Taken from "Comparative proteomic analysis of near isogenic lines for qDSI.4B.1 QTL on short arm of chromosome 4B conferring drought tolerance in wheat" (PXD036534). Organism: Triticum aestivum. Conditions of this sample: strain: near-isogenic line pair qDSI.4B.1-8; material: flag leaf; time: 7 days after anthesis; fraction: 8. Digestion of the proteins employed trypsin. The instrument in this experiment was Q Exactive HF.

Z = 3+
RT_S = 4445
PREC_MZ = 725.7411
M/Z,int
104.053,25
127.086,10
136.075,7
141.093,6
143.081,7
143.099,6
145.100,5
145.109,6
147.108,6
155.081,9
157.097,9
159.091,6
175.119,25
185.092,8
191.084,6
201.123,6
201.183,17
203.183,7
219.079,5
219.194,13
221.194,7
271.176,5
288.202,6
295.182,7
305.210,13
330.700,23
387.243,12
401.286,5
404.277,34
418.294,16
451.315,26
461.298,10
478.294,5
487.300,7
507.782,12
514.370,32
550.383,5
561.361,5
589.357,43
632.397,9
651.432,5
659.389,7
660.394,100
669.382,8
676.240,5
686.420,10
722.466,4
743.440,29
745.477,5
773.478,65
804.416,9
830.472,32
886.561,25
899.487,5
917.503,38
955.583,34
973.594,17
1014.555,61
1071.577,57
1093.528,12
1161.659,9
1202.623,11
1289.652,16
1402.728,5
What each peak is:
y1 +R	175.119
y2 +L	288.202
y3 +L	401.286
y4 +L	514.370
y6 +GD	686.420
y7 +G	743.440
y8 +S	830.472
y9 +S	917.503
y10 +P	1014.555
y10^2+	507.782
y11 +G	1071.577
y12 +M	1202.623
y13 +S	1289.652
y14 +L	1402.728
b1 +(+304.21)-V	404.277
b2 +G	461.298
b3 +Q	589.357
b4 +A	660.394
b5 +L	773.478
b6 +L	886.561
b7 +S	973.594
b9 +MG	1161.659
y2-17	271.176
y9-18	899.487
b7-18	955.583
a3	561.361
a4	632.397
GP-28 internal	127.086
GP internal	155.081
PS-28 internal	157.097
PS internal	185.092
SM-28 internal	191.084
LS internal	201.123
SM internal	219.079
imm. M	104.053
whole tag	305.210
Proposed peptide: (+304.21)-VGQALLSMGPSSGGDLLLR
Estimated confidence: almost certain
Close rivals: none
Mods: an iTRAQ 8-plex tag on the N-terminus | Molecular formula: C87[13C]7H163N26[15N]O29S | Backbone bonds with an ion: 17 of 18 | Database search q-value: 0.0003 | From protein: Uncharacterized protein (A0A3B6SVN6) | Organism: Triticum aestivum | Measured neutral mass: 2174.201 Da | Order taken from the database: G14-D15